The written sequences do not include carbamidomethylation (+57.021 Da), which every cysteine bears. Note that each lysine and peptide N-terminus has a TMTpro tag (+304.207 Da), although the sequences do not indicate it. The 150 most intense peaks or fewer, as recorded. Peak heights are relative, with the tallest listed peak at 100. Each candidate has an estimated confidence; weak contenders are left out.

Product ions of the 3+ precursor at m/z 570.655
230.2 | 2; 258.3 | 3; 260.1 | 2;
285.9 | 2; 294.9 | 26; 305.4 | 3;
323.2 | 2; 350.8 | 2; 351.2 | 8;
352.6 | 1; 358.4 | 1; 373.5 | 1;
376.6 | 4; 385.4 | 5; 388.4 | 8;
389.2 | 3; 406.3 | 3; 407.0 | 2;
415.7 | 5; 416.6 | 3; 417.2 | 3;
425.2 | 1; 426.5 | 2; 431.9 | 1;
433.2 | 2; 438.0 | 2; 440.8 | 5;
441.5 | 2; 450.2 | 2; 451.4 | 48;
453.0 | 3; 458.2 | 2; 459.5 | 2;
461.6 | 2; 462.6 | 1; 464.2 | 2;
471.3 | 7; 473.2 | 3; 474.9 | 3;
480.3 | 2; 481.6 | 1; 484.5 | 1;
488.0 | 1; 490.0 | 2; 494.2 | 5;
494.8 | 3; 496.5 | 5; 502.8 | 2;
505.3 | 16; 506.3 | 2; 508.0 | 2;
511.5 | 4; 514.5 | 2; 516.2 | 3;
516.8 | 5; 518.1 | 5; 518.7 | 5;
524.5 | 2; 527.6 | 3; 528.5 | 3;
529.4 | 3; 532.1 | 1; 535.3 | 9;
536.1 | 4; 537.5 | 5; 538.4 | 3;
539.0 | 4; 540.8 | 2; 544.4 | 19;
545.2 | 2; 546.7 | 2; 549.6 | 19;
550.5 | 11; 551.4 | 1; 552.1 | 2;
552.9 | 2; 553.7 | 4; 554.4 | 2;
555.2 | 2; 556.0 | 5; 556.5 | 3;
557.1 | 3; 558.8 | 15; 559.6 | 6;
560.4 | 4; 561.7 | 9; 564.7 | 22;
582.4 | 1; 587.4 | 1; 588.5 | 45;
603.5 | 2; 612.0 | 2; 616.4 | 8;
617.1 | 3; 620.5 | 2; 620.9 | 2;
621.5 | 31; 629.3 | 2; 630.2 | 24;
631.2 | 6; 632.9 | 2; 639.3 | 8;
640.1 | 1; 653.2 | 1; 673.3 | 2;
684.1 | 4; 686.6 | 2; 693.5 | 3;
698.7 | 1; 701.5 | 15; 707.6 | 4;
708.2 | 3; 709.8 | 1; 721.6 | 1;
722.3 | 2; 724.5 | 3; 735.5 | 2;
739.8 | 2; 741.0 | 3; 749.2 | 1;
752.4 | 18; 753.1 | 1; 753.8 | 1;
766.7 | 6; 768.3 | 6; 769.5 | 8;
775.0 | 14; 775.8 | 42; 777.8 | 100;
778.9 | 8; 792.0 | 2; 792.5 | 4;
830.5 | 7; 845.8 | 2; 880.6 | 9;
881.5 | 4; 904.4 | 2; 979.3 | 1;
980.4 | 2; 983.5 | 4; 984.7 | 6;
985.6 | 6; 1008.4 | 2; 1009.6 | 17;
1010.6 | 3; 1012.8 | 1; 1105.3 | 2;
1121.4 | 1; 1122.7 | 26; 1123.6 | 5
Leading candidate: TSQMQELHK
Assignment confidence: 0.99
Mods: only the fixed ones; Share of listed intensity explained: 35%; Stretches of unproven order: S2-M4
What each peak is:
451.4	y1+ +K
588.5	y2+ +H
294.9	y2++
701.5	y3+ +L
406.3	b1+ +T
752.4	b4+ +SQM
880.6	b5+ +Q
1009.6	b6+ +E
505.3	b6++
1122.7	b7+ +L
561.7	b7++
630.2	b8++ +H
603.5	b3-H2O+
621.5	b3+ or b8-H2O++
564.7	p-H2O+++
881.5	b5+ isotope
1010.6	b6+ isotope
1123.6	b7+ isotope

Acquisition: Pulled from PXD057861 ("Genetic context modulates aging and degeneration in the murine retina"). The sample was prepared from Mus musculus. Recorded for this sample: material: retina; mixed conditions: nine mouse strains at 4, 12 and 18 months, both sexes, plus pooled carrier channel. The sample was digested using trypsin. Fragment spectra were generated by CID and measured on Orbitrap Eclipse. MS2 resolution: low (0.5 m/z tolerance).